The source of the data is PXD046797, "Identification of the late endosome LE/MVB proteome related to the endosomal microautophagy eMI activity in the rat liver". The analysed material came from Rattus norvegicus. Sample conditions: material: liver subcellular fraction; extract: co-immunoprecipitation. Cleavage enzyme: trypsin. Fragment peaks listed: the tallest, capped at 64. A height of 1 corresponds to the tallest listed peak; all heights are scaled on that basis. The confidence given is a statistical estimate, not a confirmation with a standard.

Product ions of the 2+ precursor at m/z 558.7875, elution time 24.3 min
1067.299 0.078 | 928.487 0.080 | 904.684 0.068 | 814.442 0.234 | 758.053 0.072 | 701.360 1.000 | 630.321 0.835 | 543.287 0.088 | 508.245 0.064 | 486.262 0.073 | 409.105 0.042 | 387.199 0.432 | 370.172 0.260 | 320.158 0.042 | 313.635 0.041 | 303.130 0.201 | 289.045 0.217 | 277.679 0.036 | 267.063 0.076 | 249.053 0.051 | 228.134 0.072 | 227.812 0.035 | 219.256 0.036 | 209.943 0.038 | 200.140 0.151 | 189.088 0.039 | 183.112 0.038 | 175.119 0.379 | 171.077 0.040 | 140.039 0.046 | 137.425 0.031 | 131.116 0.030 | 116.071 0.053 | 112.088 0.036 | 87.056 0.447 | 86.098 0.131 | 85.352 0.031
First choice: TSNLASGVPDR
Confidence in the match: confident, 99%
Other possibilities: n/a
Chemical formula: C45H77N15O18; Theoretical neutral mass: 1115.5571 Da; Mass error: +3.0 ppm; Matched intensity: 80%; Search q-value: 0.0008; Source protein: Ig-like domain-containing protein (ENSRNOG00000063035, A0A8I5ZMT8); Position in protein: 70-80; Protein's organism: Rattus norvegicus; Precursor neutral mass: 1115.560 Da
Peak assignments: 175.12 -> y1; 387.20 -> y3; 486.26 -> y4; 543.29 -> y5; 630.32 -> y6; 701.36 -> y7; 814.44 -> y8; 928.49 -> y9; 189.09 -> b2; 303.13 -> b3; 370.17 -> y3-NH3; 171.08 -> b2-H2O; 200.14 -> internal-NL-CO; 228.13 -> internal-NL; 86.10 -> Imm-L/I; 87.06 -> Imm-N; 112.09 -> Imm-R-NH3